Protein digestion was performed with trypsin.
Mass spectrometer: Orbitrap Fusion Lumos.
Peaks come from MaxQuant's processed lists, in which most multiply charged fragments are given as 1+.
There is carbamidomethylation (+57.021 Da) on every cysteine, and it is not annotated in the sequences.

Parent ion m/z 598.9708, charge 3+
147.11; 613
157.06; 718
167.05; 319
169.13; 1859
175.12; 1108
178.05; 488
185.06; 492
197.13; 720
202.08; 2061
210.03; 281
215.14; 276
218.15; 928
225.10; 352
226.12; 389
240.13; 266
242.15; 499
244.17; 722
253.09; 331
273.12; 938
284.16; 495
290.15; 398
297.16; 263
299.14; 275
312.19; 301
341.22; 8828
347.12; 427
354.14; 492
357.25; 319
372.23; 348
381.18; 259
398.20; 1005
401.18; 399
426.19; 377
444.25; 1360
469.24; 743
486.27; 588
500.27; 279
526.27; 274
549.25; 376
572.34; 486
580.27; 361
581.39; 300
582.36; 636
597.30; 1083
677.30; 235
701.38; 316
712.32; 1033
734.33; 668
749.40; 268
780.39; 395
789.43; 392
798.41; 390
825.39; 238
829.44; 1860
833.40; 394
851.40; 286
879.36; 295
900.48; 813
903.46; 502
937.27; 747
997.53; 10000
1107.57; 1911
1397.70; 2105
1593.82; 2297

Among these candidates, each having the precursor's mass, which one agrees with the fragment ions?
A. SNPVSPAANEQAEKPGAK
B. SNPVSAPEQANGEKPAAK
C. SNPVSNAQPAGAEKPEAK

The answer is SNPVSNAQPAGAEKPEAK, option C. Counting the matched b and y ions gives 8 for A, 7 for B and 13 for C.

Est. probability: 99%
Fragment matches: 147.11 y_1; 218.15 y_2; 444.25 y_4; 572.34 y_5; 701.38 y_6; 829.44 y_8; 900.48 y_9; 997.53 y_10; 1397.70 y_14; 1593.82 y_16; 202.08 b_2; 299.14 b_3; 398.20 b_4; 1107.57 y_11-H2O; 185.06 b_2-NH3; 381.18 b_4-NH3; 169.13 int PV-CO; 197.13 int PV; 226.12 int QP; 273.12 int SNA; 284.16 int PVS; 297.16 int AQP; 401.18 int SNAQ; 469.24 int PVSNA; 597.30 int PVSNAQ